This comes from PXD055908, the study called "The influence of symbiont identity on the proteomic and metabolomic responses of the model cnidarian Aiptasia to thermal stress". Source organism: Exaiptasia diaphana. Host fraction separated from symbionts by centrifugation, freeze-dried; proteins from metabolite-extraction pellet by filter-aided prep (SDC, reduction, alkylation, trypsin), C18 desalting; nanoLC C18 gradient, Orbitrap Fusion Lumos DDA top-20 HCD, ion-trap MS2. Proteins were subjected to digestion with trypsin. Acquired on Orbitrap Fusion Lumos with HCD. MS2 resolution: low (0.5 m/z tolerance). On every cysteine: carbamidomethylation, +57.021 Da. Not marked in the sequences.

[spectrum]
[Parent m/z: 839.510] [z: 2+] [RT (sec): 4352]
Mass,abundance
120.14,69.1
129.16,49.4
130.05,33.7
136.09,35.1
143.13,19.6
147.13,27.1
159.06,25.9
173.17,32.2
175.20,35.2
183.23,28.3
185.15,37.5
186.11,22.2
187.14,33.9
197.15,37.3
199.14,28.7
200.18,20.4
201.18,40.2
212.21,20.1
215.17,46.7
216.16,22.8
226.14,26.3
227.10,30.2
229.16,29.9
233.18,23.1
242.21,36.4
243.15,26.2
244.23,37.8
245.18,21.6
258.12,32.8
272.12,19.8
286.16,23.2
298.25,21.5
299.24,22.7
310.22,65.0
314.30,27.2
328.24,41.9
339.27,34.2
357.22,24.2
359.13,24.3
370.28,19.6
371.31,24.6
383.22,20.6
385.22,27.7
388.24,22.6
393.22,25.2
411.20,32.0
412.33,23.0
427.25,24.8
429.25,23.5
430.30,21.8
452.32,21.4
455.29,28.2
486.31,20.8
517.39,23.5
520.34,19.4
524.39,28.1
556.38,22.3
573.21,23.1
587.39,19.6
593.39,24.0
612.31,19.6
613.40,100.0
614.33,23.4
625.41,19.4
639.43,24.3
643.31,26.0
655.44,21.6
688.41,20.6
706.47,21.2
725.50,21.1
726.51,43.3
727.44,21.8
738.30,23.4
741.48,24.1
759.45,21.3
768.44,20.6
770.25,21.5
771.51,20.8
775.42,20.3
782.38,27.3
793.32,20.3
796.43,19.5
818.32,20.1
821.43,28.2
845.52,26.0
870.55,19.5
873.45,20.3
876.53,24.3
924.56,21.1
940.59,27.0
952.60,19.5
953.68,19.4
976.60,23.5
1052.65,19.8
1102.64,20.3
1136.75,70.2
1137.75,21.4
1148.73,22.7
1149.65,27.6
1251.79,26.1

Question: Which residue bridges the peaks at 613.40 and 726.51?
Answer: The distance between the peaks is 113.11, which fits the residue mass of leucine or isoleucine (L/I), 113.08.

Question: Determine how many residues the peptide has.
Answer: 15 residues in total.

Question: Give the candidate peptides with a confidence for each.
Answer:
#1 LTLVDPVTLLPQLQK (confidence 99%)

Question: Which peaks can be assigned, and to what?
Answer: [(129.16, "y(1)-18"), (147.13, "y(1)"), (187.14, "a(2)"), (197.15, "b(2)-18"), (215.17, "b(2)"), (310.22, "b(3)-18"), (328.24, "b(3)"), (370.28, "y(3)-18"), (388.24, "y(3)"), (427.25, "b(4)"), (520.34, "y(9)^2+"), (524.39, "b(5)-18"), (613.40, "y(5)"), (614.33, "y(5) iso1"), (639.43, "b(6)"), (726.51, "y(6)"), (727.44, "y(6) iso1"), (940.59, "y(8)"), (952.60, "b(9)"), (1136.75, "y(10)"), (1137.75, "y(10) iso1"), (1251.79, "y(11)")]